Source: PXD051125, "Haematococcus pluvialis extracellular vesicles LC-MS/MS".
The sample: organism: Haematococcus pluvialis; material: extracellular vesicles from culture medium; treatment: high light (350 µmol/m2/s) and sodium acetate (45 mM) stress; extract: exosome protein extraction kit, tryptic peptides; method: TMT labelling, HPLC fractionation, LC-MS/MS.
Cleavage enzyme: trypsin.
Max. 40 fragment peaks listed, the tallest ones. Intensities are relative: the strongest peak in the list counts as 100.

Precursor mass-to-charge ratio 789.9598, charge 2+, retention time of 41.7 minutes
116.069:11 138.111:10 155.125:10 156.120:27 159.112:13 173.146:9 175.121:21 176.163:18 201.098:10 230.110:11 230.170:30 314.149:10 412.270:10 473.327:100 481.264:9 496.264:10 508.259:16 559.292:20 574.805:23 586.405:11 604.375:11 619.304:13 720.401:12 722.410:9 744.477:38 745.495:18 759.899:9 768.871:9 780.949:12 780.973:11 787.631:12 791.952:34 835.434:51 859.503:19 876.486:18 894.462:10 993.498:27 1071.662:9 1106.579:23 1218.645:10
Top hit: [TMT6plex]-YDLVDGTIPK[TMT6plex]
Probability: 99%
Modifications: a TMT 6/10/11-plex tag on the N-terminus and a TMT 6/10/11-plex tag on K10; Elemental formula: C67[13C]8H121N13[15N]2O21; Precursor error: -1.3 ppm; Explained intensity: 47%; Backbone bonds with an ion: 5 of 9; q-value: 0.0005; Protein match: BPI/LBP/CETP N-terminal domain protein (HaLaN_04885, A0A699YK95); Neutral mass: 1577.905 Da
Peak assignments: 230.170 is whole tag, 473.327 is y(2)+, 508.259 is b(2)+, 586.405 is y(3)+, 720.401 is b(4)+, 744.477 is y(5)+, 780.949 is precursor-H2O++, 835.434 is b(5)+, 859.503 is y(6)+, 993.498 is b(7)+, 1071.662 is y(8)+, 1106.579 is b(8)+